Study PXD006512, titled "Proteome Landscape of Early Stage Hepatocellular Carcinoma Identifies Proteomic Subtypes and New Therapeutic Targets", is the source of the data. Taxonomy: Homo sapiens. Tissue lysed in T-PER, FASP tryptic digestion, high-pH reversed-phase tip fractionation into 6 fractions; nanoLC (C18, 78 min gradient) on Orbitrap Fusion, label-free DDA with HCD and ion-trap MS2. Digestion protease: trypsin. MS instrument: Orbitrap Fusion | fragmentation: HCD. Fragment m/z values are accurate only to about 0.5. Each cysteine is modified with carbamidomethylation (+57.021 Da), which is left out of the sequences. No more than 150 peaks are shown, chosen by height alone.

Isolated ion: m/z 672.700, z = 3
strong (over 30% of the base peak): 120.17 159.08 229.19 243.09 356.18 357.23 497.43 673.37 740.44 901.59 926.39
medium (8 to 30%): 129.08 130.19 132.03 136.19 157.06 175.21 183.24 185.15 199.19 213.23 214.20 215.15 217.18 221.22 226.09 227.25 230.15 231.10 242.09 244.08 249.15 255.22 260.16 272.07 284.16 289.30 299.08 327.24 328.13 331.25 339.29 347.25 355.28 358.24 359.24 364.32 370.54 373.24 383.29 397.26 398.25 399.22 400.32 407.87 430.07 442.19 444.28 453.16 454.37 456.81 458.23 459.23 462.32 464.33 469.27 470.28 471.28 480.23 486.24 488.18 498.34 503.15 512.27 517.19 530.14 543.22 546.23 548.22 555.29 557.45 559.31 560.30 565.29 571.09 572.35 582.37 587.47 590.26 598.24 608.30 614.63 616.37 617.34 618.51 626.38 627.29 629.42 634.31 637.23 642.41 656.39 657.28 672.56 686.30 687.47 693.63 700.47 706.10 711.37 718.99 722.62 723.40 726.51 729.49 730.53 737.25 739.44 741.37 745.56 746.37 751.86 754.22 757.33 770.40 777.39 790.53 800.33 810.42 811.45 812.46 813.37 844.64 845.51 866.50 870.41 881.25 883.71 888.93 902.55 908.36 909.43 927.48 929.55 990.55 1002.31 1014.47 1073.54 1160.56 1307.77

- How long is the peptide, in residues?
  Residue count: 20.

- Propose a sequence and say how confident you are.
  VLAGPFATMNLGDLGAEVIK
P(correct): 0.99

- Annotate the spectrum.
  y9 at 901.59; imm. F at 120.17; b2 at 213.23; y6 at 616.37; y7 at 729.49; b8-H2O at 739.44; y2 at 260.16; b7 at 656.39; y3 at 359.24; y5 at 559.31; y7 M+1 at 730.53; y6 M+1 at 617.34

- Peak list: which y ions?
  y2, y3, y5, y6, y7 and y9.

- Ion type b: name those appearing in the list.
  b2 and b7.

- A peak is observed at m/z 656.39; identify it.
  Ion b7 is the peak at m/z 656.39: the first 7 residues (VLAGPFA), charge 1+.